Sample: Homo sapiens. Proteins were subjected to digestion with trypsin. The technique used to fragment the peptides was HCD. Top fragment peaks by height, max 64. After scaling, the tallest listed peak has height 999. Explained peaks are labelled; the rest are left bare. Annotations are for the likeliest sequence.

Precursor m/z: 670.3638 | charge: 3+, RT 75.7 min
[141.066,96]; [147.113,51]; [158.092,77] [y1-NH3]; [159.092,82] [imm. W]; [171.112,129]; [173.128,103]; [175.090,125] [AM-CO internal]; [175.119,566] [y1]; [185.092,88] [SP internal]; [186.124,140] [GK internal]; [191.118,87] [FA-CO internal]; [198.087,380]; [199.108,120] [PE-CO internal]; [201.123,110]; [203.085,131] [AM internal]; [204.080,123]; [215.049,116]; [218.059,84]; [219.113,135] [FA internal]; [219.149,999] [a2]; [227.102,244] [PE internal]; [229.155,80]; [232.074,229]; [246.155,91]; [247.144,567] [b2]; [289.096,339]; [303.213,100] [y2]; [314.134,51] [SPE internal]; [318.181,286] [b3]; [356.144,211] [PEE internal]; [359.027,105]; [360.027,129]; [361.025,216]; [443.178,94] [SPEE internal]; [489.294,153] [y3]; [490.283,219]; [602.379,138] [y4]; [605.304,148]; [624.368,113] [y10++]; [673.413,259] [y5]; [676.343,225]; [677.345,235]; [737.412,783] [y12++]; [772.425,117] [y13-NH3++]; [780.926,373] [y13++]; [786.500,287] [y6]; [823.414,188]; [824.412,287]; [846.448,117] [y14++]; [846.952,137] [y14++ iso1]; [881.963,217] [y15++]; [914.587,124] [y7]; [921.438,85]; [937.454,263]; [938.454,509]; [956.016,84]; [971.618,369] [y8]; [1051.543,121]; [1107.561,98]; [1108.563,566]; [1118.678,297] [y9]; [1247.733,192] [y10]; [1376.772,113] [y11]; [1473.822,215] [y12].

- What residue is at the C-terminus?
  That is arginine (R).

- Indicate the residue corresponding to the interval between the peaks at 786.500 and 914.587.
  Gap 128.087: lysine (K), residue mass 128.095.

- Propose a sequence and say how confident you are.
  VFAMSPEEFGKLALWKR, probability 90%